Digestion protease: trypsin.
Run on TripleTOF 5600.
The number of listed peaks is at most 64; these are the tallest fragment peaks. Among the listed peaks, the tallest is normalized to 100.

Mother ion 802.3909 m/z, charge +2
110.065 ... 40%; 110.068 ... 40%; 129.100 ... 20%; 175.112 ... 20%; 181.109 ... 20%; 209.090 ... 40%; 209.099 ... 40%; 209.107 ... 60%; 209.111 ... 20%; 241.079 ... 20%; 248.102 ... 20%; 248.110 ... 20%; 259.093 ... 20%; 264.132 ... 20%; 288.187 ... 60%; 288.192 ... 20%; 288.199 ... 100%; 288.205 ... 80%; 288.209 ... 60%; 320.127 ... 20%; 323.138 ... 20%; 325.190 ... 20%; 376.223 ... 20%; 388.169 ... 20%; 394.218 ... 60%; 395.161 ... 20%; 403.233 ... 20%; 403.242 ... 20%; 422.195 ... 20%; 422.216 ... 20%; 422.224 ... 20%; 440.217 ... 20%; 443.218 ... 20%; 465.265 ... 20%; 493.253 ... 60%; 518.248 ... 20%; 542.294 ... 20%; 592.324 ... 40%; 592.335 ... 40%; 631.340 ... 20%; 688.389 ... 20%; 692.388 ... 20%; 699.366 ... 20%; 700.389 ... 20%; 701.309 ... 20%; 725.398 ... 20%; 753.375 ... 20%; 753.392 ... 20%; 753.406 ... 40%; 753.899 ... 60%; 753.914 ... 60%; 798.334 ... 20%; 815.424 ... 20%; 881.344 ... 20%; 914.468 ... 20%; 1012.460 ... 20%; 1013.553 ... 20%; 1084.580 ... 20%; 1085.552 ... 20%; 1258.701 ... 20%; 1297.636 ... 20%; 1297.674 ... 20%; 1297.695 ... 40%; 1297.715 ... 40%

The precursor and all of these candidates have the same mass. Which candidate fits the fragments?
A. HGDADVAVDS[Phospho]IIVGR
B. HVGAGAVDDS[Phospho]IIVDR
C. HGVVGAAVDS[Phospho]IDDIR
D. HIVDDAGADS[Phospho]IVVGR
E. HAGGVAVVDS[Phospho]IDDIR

(E)
Compare the matched b and y ions: 0 for A, 3 for B, 6 for C, 0 for D and 9 for E.

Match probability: 99%
Fragment ions: a2 at 181.109; b2 at 209.107; b3-H2O at 248.110; y2 at 288.205; a5 at 394.218; y3 at 403.233; b5 at 422.216; b6 at 493.253; y4 at 518.248; b7 at 592.324; y5 at 631.340; precursor-H3PO4 2+ at 753.392; y6 at 798.334; y8-H3PO4 at 914.468; y10-H3PO4 at 1084.580; y13-H3PO4 at 1297.674